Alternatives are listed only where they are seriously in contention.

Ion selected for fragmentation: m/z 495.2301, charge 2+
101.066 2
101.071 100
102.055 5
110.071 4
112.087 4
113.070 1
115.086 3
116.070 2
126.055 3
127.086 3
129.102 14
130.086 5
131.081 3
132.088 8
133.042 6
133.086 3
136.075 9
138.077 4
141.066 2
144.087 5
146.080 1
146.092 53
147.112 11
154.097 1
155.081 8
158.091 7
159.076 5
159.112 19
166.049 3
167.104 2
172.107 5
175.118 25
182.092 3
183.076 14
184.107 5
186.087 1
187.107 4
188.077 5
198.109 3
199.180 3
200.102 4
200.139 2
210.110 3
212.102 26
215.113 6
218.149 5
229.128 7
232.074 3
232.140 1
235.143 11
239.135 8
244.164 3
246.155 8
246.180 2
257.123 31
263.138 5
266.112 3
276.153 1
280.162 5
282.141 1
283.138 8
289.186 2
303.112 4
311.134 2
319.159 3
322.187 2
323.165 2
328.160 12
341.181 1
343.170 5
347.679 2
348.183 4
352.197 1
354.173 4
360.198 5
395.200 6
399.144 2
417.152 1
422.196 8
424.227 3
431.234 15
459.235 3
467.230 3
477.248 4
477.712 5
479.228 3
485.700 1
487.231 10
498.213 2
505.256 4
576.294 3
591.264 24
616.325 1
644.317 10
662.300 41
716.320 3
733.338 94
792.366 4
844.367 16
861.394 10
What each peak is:
* 101.071 = a1+
* 112.087 = imm(R-NH3)
* 133.042 = imm(C(cam))
* 158.091 = y1-NH3+
* 172.107 = internal-QA-CO
* 175.118 = y1+
* 186.087 = internal-AN
* 200.102 = internal-QA
* 229.128 = a2+
* 232.074 = internal-AC[Carbamidomethyl]
* 246.155 = y2+
* 257.123 = b2+
* 303.112 = internal-AAC[Carbamidomethyl]
* 311.134 = b3-NH3+
* 328.160 = b3+
* 343.170 = y3-NH3+
* 360.198 = y3+
* 417.152 = internal-AC[Carbamidomethyl]AN
* 431.234 = y4+
* 591.264 = y5+
* 662.300 = y6+
* 733.338 = y7+
* 844.367 = y8-NH3+
* 861.394 = y8+
Assignment: [Carbamidomethyl]-AQAAC[Carbamidomethyl]ANAR
Confidence in the match: probable
Monoisotopic mass: 988.4509 Da
Mass error: -5.3 ppm
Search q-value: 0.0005
Neutral mass: 988.446 Da
Order taken from the database: none

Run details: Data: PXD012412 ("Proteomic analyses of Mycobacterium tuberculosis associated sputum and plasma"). The study covers Mycobacterium tuberculosis and Homo sapiens. Recorded for this sample: extract: FASP tryptic digest. Peptides were produced with trypsin as the protease. Instrument and fragmentation method: Q Exactive, HCD.